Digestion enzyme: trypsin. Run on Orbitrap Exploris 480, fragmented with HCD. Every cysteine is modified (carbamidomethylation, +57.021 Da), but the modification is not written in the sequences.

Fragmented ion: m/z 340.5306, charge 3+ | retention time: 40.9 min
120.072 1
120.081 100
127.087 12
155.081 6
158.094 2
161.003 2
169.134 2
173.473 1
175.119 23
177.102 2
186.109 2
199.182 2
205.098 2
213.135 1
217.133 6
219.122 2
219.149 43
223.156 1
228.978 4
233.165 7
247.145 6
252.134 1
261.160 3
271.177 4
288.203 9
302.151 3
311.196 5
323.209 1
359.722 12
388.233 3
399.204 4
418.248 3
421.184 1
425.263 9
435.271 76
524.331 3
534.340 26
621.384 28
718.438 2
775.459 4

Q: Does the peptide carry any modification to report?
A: Modifications to report: none.

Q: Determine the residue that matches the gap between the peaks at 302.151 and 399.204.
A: Spacing 97.053 -> proline (P), residue mass 97.053.

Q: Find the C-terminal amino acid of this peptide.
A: R (arginine).

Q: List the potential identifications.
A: PFGPPVHIR, confident

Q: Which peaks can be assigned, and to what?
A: 175.12 y1, 288.20 y2, 425.26 y3, 213.14 y3++, 524.33 y4, 621.38 y5, 311.20 y5++, 718.44 y6, 359.72 y6++, 775.46 y7, 388.23 y7++, 302.15 b3, 399.20 b4, 158.09 y1-NH3, 271.18 y2-NH3, 217.13 a2, 127.09 internal GP-CO, 155.08 internal GP, 177.10 internal FG-CO, 205.10 internal FG, 252.13 internal GPP, 120.08 imm(F)

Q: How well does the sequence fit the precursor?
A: The error is -1.2 ppm, given a calculated m/z of 340.5310.

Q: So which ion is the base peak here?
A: m/z 120.081: imm(F), the immonium ion of phenylalanine.

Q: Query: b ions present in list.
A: b3 and b4.